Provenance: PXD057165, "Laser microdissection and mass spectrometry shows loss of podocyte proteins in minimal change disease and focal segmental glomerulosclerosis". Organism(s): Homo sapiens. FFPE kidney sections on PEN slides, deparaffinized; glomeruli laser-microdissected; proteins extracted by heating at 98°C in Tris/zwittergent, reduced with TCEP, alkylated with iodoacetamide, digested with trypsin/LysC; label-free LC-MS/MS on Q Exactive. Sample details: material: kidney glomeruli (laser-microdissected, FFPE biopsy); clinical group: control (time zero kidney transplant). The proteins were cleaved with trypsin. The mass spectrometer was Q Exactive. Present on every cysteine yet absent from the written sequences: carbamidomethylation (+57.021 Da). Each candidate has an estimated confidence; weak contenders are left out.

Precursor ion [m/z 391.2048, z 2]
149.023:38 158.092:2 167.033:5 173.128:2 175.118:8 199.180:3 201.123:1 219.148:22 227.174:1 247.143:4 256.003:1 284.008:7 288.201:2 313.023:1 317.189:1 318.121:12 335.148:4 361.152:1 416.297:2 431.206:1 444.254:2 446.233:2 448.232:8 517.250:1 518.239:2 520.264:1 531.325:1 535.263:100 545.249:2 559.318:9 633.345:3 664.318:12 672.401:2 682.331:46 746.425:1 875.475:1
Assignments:
175.118  y1
317.189  y3
448.232  y4
535.263  y5
682.331  y6
247.143  b2
158.092  y1-NH3
431.206  y4-NH3
517.250  y5-H2O
664.318  y6-H2O
518.239  b5-H2O
219.148  a2
361.152  int SMAA
Peptide call: VFSMAAR (0.99)
Chemical formula: C34H56N10O9S; Monoisotopic mass: 780.3952 Da; Precursor mass error: -0.3 ppm; Share of listed intensity explained: 67%; Bond coverage: 5 of 6; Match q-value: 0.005; From protein: Zinc finger ZZ-type and EF-hand domain-containing protein 1 (ZZEF1, O43149); Peptide ends: one end was not made by the enzyme